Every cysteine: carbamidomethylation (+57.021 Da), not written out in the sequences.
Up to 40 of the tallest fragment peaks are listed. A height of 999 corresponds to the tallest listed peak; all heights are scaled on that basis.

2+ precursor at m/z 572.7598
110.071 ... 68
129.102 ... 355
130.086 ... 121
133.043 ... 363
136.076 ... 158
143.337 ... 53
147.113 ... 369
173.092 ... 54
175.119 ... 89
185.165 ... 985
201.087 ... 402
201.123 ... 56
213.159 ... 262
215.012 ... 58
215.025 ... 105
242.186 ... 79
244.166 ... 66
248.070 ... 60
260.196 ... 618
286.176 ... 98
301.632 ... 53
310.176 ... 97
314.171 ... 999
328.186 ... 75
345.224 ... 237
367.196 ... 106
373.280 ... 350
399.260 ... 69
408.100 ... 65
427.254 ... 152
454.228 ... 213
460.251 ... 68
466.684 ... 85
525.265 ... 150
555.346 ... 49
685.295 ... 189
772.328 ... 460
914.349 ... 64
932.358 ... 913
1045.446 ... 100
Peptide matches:
1. VICSCASGYK (prob. 99%)
Modified residues: only the fixed ones; Calculated monoisotopic mass: 1143.5053 Da; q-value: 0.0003
Peaks accounted for:
m/z 129.102: y1-H2O
m/z 130.086: y1-NH3
m/z 133.043: imm C(cam)
m/z 136.076: imm Y
m/z 147.113: y1
m/z 185.165: a2
m/z 213.159: b2
m/z 248.070: int(CS)
m/z 310.176: y2
m/z 367.196: y3
m/z 408.100: int(CSC)
m/z 454.228: y4
m/z 466.684: y8^2+
m/z 525.265: y5
m/z 685.295: y6
m/z 772.328: y7
m/z 914.349: y8-H2O
m/z 932.358: y8
m/z 1045.446: y9

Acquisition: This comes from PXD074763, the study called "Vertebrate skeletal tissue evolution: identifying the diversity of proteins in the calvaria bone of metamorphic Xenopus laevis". Organism of origin: Xenopus laevis. Stage NF60 calvaria cleaned with collagenase/trypsin and dried, chondroitinase-treated, then extracted sequentially with 4 M guanidine (E1) and 0.5 M EDTA (E2). SP3 cleanup and trypsin digestion, reversed-phase nanoLC on UltiMate 3000 with Q Exactive HF-X, HCD. Recorded for this sample: material: calvaria bone (frontoparietal); time: stage NF60 (metamorphic tadpole). enzyme=trypsin. Spectra were acquired by HCD fragmentation; the instrument was Q Exactive HF-X.